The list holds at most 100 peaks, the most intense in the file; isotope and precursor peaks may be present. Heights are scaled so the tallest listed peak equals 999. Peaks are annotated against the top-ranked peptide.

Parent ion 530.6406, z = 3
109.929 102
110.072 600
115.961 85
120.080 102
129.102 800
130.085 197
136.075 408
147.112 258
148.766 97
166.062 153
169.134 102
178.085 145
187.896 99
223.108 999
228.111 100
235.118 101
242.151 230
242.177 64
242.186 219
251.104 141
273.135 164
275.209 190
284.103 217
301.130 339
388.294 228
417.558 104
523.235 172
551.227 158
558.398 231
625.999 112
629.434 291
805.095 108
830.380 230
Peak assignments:
- 110.072: immonium H
- 129.102: y1-H2O
- 130.085: y1-NH3
- 136.075: immonium Y
- 147.112: y1
- 223.108: a2
- 235.118: int HP
- 242.151: int LAG
- 242.186: int LK
- 251.104: b2
- 273.135: int YH-CO
- 275.209: y2
- 301.130: int YH
- 388.294: y3
- 523.235: a4
- 551.227: b4
- 558.398: y5
- 629.434: y6
- 830.380: b7-H2O
ID: SYYHPVTLAGILKK
Conf.: high
Modifications: none; Chemical formula: C76H120N18O19; Calculated mass: 1588.8977 Da; From protein: Collagenase 3 (Mmp13, P23097); Neutral mass: 1588.900 Da; Residues whose order the peaks leave open: S1-Y2, Y3-H4, P5-L8, G10-I11

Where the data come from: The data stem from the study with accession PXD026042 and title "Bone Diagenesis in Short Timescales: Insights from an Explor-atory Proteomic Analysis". Material from Rattus rattus was analysed. Conditions of this sample: material: limb bone; extract: acid-insoluble guanidine hydrochloride extract. The digest was prepared with trypsin. Measured on Q Exactive HF.